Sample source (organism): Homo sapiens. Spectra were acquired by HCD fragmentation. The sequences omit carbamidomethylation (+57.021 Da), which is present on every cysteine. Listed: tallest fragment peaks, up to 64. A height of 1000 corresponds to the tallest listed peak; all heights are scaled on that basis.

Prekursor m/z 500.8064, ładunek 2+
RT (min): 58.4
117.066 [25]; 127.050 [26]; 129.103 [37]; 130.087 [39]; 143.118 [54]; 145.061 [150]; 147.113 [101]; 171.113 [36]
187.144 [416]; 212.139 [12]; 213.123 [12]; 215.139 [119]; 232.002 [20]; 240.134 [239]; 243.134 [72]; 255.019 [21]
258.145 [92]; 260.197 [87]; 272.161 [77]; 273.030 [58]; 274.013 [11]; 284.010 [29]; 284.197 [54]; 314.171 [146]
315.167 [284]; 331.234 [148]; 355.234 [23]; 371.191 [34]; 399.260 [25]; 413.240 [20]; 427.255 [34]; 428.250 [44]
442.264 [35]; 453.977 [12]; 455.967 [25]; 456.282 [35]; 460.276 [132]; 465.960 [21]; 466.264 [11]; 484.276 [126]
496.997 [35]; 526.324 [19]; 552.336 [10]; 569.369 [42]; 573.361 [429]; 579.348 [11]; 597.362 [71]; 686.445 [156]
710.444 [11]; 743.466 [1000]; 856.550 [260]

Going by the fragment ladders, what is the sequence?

Precursor record: m/z 500.8064 | charge 2+ | neutral mass 999.598 Da.

Beginning at water plus a proton (19.018), read the y ions from the C-terminus:
y1 147.113: +128.095 = K
y2 260.197: +113.084 = L/I
y3 331.234: +71.037 = A
y4 460.276: +129.042 = E
y5 573.361: +113.085 = L/I
y6 686.445: +113.084 = L/I
y7 743.466: +57.021 = G
y8 856.550: +113.084 = L/I
What remains between the final y ion and the whole peptide (MH+)? 144.06 = a gap (could be G + S, in either order)

b ladder from the N-terminus, baseline proton = 1.007:
b 145.061: +144.054 = a gap (could be G + S, in either order)
b 258.145: +113.084 = L/I
b 315.167: +57.022 = G
b 428.250: +113.083 = L/I

That gives [144.054 Da]LGLLEALK; these steps do not settle the rest. Each L may be isoleucine.

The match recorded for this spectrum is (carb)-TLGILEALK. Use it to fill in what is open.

(carb)-T accounts for the 144.054 gap (calc. 144.053).
Total: 999.596 Da calculated, 999.598 Da from the precursor.

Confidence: confident
Interpreted peaks:
| m/z | ion |
|---|---|
| 147.11 | y1+ |
| 260.20 | y2+ |
| 331.23 | y3+ |
| 460.28 | y4+ |
| 573.36 | y5+ |
| 686.45 | y6+ |
| 743.47 | y7+ |
| 856.55 | y8+ |
| 145.06 | b1+ |
| 258.15 | b2+ |
| 315.17 | b3+ |
| 428.25 | b4+ |
| 129.10 | y1-H2O+ |
| 130.09 | y1-NH3+ |
| 442.26 | y4-H2O+ |
| 240.13 | b2-H2O+ |
| 117.07 | a1+ |
| 143.12 | internal-LG-CO |
| 171.11 | internal-LG |
| 215.14 | internal-LE-CO |
| 243.13 | internal-LE |
| 284.20 | internal-LGI |
| 314.17 | internal-LEA |
| 413.24 | internal-GILE |
| 427.26 | internal-ILEA |